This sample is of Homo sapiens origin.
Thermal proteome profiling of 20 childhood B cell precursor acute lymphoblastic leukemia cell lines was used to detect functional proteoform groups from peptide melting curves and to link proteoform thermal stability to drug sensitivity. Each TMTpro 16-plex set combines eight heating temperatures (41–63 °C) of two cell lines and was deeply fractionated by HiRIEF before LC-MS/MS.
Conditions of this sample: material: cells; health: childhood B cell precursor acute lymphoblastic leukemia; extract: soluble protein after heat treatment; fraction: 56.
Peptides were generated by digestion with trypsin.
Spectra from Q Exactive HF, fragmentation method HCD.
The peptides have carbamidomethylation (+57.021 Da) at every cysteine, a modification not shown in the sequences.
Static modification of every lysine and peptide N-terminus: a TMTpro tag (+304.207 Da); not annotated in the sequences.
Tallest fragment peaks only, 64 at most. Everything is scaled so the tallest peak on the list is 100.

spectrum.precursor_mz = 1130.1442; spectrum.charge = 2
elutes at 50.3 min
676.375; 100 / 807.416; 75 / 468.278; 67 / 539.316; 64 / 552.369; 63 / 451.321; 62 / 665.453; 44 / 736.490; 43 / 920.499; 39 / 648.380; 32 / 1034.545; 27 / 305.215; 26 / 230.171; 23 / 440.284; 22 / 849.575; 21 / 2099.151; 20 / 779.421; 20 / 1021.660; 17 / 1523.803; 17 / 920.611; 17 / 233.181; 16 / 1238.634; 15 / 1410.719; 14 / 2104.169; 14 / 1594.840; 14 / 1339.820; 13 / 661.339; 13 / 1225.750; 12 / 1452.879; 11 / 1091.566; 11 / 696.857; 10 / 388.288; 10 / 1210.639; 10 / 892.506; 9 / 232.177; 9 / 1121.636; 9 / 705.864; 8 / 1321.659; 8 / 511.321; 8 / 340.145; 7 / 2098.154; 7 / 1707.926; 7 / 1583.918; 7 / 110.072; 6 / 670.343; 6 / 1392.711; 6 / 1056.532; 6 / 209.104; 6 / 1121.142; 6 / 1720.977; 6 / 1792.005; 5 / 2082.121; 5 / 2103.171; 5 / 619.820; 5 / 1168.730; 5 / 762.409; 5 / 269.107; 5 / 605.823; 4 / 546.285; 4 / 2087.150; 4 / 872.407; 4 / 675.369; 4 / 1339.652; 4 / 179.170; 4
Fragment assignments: {"y1": 451.321, "y2": 552.369, "y3": 665.453, "y4": 736.490, "y5": 849.575, "y6": 920.611, "y7": 1021.660, "y8": 1168.730, "y9": 1225.750, "y11": 1452.879, "y12": 1583.918, "y13": 1720.977, "y14": 1792.005, "b1": 468.278, "b2": 539.316, "b3": 676.375, "b4": 807.416, "b5": 920.499, "b6": 1034.545, "b7": 1091.566, "b7^2+": 546.285, "b8": 1238.634, "b8^2+": 619.820, "b9^2+": 670.343, "b10": 1410.719, "b10^2+": 705.864, "b11": 1523.803, "b11^2+": 762.409, "b12": 1594.840, "b13": 1707.926, "b9-H2O": 1321.659, "b9-H2O^2+": 661.339, "b10-H2O": 1392.711, "b10-H2O^2+": 696.857, "a1": 440.284, "a2": 511.321, "a3": 648.380, "a4": 779.421, "a5": 892.506, "a8": 1210.639, "p-H2O^2+": 1121.142, "p-NH3^2+": 1121.636, "int. AH": 209.104, "int. HM": 269.107, "int. AHM": 340.145, "H immonium": 110.072, "intact tag": 305.215}
ID: YAHMINGFTALALTK
Estimated confidence: 99%
Also possible: none
PTMs: only the fixed ones
Calculated monoisotopic mass: 2258.2742 Da
Precursor mass error: -0.2 ppm
Bonds covered: 14 of 14
Organism: Homo sapiens
Residues the ladder does not order: none